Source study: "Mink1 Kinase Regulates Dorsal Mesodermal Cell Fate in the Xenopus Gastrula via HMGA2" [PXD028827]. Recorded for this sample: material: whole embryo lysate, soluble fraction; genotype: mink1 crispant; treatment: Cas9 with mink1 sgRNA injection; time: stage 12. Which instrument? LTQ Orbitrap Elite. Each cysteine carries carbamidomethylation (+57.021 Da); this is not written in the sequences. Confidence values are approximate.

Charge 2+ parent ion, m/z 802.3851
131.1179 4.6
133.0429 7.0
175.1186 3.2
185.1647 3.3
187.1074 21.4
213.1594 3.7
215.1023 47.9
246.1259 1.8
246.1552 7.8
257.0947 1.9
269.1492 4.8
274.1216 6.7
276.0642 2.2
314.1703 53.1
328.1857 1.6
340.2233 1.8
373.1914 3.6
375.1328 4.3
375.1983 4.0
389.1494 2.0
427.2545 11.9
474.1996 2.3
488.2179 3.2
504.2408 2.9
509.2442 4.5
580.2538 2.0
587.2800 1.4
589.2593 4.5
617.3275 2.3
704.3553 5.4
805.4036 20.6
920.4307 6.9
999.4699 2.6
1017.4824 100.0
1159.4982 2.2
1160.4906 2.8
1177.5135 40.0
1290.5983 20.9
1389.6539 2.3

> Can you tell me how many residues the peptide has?
Number of residues: 14.

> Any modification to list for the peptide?
No modification to report.

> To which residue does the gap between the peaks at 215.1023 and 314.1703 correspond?
The observed gap, 99.0680, agrees with the residue mass of valine (V), 99.0684.

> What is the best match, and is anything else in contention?
DVVLCPDTSLEEAR (prob. 0.99)

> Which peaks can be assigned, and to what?
immonium C(cam) at 133.0429, y1 at 175.1186, int. VL-CO at 185.1647, a2 at 187.1074, int. VL at 213.1594, b2 at 215.1023, int. LC-CO at 246.1259, y2 at 246.1552, int. LC at 274.1216, b3 at 314.1703, int. VLC at 373.1914, y3 at 375.1983, b4 at 427.2545, y4 at 504.2408, y9^2+ at 509.2442, y10-H2O^2+ at 580.2538, b5 at 587.2800, y10^2+ at 589.2593, y5 at 617.3275, y6 at 704.3553, y7 at 805.4036, y8 at 920.4307, y9-H2O at 999.4699, y9 at 1017.4824, y10-H2O at 1159.4982, y10-NH3 at 1160.4906, y10 at 1177.5135, y11 at 1290.5983, y12 at 1389.6539